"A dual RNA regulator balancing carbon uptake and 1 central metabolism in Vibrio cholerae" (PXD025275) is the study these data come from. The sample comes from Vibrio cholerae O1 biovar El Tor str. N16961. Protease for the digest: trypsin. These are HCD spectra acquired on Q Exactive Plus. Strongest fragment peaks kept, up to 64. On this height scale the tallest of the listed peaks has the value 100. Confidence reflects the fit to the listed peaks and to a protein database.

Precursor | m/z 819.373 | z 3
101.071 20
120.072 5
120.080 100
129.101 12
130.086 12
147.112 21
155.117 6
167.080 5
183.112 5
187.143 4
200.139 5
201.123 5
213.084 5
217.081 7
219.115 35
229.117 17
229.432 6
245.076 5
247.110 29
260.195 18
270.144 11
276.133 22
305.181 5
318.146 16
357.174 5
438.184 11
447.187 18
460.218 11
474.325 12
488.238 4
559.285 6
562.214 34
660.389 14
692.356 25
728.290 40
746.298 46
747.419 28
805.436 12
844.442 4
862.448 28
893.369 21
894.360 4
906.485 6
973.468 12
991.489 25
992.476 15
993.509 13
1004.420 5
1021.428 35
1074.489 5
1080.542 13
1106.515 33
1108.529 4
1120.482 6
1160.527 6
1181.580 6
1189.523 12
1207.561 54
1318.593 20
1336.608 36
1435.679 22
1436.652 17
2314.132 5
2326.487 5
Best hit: M[Oxidation]VAEDPSFQVETDEDSGETILK [0.99]
Modified residues: oxidation on M1
Elemental formula: C103H162N24O43S
Theoretical neutral mass: 2455.0948 Da
Backbone bonds with an ion: 18 of 21
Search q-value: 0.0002
Residues the ladder does not order: M1-V2, P6-S7, G17-E18
Explained peaks: imm. Q at 101.071 | imm. F at 120.080 | y1-H2O at 129.101 | y1-NH3 at 130.086 | y1 at 147.112 | b2-CH4SO at 183.112 | y3²⁺ at 187.143 | internal VE-CO at 201.123 | internal DP at 213.084 | internal TD at 217.081 | a2 at 219.115 | internal VE at 229.117 | internal ED at 245.076 | b2 at 247.110 | y2 at 260.195 | internal FQ at 276.133 | b3 at 318.146 | internal QVE at 357.174 | b4 at 447.187 | internal PSFQ at 460.218 | y4 at 474.325 | internal PSFQV at 559.285 | b5 at 562.214 | y6 at 660.389 | b7-H2O at 728.290 | b7 at 746.298 | y7 at 747.419 | y8-H2O at 844.442 | y8 at 862.448 | b8 at 893.369 | y9-H2O at 973.468 | y9 at 991.489 | b9 at 1021.428 | y10 at 1106.515 | b10 at 1120.482 | y11 at 1207.561 | y12-H2O at 1318.593 | y12 at 1336.608 | y13 at 1435.679